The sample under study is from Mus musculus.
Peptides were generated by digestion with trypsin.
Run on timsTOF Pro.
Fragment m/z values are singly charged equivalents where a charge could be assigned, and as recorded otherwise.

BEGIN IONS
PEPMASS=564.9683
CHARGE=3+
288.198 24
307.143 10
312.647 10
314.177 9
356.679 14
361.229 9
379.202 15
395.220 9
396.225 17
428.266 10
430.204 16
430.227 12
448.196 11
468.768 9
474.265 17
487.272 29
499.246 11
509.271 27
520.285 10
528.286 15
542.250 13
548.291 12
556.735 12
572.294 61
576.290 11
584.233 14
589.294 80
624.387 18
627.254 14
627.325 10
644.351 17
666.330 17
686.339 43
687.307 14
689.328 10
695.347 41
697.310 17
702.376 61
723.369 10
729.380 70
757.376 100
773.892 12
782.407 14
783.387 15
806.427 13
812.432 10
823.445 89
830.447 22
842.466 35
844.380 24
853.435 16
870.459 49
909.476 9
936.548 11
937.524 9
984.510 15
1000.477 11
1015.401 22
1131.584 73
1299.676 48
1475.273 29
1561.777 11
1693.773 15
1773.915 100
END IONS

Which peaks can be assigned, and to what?
y4+ (509.27), y5+ +W (695.35), y6+ +K (823.45), y7++ +I (468.77), b6+ (572.29), b7+ +N (686.34), b8+ +A (757.38), b9+ +I (870.46), b13++ (723.37), b14++ +T (773.89), y6-NH3+ (806.43), b9-NH3+ (853.44), a8+ (729.38), a9+ (842.47), int(IKW) (428.27), int(WNF) (448.20), int(KWNF) (576.29)

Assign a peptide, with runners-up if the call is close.
GRGMLGNAIKWNFTK 0.99

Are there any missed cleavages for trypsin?
2, on the C-terminal side of R2 and K10.